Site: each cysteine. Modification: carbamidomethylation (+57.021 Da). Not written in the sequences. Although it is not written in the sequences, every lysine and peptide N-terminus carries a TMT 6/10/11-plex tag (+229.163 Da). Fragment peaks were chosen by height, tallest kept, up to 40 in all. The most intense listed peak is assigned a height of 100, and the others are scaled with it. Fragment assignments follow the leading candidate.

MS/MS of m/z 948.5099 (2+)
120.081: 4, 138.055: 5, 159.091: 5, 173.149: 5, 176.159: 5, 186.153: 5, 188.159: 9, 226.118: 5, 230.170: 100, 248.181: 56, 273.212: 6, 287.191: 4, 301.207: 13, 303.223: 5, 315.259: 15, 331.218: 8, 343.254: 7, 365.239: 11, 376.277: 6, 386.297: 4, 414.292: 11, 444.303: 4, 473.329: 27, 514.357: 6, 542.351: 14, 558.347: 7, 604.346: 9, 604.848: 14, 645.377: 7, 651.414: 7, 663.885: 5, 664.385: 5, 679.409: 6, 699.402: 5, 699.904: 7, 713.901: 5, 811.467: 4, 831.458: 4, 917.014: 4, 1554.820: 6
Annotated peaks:
m/z 376.277: y1
m/z 473.329: y2
m/z 331.218: b1
m/z 444.303: b2
m/z 558.347: b3
m/z 645.377: b4
m/z 831.458: b5
m/z 303.223: a1
m/z 159.091: immonium W
m/z 230.170: whole tag
Match: TINSWM[Oxidation]NTMVPK
Posterior probability: 55%
Other candidates: TINSWMNTM[Oxidation]VPK 45%
Too few site-determining ions to place the modification firmly.
From protein: Glia-derived nexin (Serpine2, P07092)
Location: 276-287
Protein's organism: Rattus norvegicus
Neutral mass: 1895.005 Da

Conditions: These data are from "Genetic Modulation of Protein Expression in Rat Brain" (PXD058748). Taxon: Rattus norvegicus. Experimental condition: material: whole brain. Digested with trypsin. Spectra were acquired by HCD fragmentation; the instrument was Orbitrap Fusion.